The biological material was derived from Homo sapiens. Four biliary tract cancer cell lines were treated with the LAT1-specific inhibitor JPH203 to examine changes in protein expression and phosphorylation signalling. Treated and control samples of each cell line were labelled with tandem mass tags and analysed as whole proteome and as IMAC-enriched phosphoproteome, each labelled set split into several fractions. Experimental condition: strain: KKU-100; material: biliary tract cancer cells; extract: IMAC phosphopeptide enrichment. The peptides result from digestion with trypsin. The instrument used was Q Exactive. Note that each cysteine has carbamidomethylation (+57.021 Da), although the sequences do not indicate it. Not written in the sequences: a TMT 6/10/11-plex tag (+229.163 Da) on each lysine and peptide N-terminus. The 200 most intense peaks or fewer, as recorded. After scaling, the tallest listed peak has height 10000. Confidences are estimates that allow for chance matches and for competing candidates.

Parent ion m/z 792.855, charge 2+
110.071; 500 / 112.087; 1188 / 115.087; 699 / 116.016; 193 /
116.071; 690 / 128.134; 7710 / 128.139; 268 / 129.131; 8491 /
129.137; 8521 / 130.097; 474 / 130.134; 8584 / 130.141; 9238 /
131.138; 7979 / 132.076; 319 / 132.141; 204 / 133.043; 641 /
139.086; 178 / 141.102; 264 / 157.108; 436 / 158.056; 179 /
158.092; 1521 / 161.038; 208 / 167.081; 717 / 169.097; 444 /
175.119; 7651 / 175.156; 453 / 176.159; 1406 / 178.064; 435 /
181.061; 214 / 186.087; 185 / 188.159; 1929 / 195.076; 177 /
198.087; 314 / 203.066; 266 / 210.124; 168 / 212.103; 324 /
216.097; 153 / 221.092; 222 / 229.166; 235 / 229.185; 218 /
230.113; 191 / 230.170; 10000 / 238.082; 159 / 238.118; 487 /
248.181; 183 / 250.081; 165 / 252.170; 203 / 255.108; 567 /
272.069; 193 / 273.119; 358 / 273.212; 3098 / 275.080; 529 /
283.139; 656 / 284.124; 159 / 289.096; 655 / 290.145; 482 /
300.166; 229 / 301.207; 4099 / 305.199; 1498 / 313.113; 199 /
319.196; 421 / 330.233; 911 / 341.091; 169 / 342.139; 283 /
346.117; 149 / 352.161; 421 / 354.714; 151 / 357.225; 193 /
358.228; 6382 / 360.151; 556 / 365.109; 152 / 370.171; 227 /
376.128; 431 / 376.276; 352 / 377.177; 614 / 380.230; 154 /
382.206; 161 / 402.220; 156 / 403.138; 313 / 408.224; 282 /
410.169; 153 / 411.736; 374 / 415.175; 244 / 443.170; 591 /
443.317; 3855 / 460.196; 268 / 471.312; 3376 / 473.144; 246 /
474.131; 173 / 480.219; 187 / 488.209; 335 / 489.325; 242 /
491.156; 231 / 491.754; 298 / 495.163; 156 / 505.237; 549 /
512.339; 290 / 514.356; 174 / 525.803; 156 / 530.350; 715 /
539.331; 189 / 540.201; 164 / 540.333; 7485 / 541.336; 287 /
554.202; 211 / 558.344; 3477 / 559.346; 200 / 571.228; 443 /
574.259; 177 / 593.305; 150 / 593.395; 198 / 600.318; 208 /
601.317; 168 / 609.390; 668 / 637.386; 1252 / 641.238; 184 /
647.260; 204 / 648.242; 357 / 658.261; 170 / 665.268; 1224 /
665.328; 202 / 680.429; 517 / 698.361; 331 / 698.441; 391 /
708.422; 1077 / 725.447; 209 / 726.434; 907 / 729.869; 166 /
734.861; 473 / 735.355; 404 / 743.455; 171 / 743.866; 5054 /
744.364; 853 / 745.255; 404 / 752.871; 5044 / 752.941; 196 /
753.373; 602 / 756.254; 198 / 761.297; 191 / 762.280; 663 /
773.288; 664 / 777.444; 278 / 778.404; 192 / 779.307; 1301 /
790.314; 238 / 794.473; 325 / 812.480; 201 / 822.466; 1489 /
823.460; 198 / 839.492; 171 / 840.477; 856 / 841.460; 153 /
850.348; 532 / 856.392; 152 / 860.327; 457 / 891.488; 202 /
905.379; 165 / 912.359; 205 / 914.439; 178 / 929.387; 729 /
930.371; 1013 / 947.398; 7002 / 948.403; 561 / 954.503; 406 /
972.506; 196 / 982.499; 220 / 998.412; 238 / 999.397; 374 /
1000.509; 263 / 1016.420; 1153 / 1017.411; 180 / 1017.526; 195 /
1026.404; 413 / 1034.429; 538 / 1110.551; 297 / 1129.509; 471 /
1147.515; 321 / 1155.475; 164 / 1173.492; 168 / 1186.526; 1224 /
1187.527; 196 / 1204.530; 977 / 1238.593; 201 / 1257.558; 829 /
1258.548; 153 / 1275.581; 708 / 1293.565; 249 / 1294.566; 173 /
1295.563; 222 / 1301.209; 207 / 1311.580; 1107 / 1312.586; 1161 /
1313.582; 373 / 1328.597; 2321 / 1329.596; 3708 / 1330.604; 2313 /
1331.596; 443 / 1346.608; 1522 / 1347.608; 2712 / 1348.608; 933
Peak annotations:
m/z 175.119: y1 +R
m/z 290.145: y2 +D
m/z 377.177: y3 +S
m/z 505.237: y4 +Q
m/z 665.268: y5 +C
m/z 779.307: y6 +N
m/z 850.348: y7 +A
m/z 947.398: y8 +P
m/z 301.207: b1 +A
m/z 358.228: b2 +G
m/z 471.312: b3 +L
m/z 1295.563: b10
m/z 157.108: y1-18
m/z 158.092: y1-17
m/z 273.119: y2-17
m/z 360.151: y3-17
m/z 488.209: y4-17
m/z 647.260: y5-18
m/z 648.242: y5-17
m/z 761.297: y6-18
m/z 762.280: y6-17
m/z 929.387: y8-18
m/z 930.371: y8-17
m/z 1016.420: y9-98
m/z 1129.509: y10-98
m/z 1186.526: y11-98
m/z 540.333: b4-98
m/z 637.386: b5-98
m/z 708.422: b6-98
m/z 822.466: b7-98
m/z 982.499: b8-98
m/z 1110.551: b9-98
m/z 273.212: a1
m/z 330.233: a2
m/z 443.317: a3
m/z 743.866: precursor-98^2+
m/z 141.102: int. PA-28
m/z 169.097: int. PA
m/z 186.087: int. AN
m/z 198.087: int. QS-18
m/z 203.066: int. SD
m/z 216.097: int. QS
m/z 275.080: int. NC
m/z 283.139: int. PAN
m/z 289.096: int. CQ
m/z 346.117: int. ANC
m/z 376.128: int. CQS
m/z 403.138: int. NCQ
m/z 443.170: int. PANC
m/z 491.156: int. CQSD
m/z 571.228: int. PANCQ
m/z 658.261: int. PANCQS
m/z 112.087: immonium R-17
m/z 133.043: immonium C(cam)
m/z 230.170: cleaved tag
m/z 128.134: reporter
m/z 128.139: reporter
m/z 129.131: reporter
m/z 129.137: reporter
m/z 130.134: reporter
m/z 130.141: reporter
m/z 131.138: reporter
m/z 132.141: reporter isotope
m/z 541.336: b4-98 isotope
m/z 744.364: precursor-98^2+ isotope
m/z 948.403: y8 isotope
m/z 1187.527: y11-98 isotope
Plausible peptides: {"AGLS[Phospho]PANCQSDR": "99%"}
Mods: phosphorylation on S4 | Bonds covered: 11 of 11 | From protein: Ribosome biogenesis protein BMS1 homolog (BMS1, Q14692) | Position in protein: 549-560 | Neutral mass: 1583.695 Da | Order taken from the database: none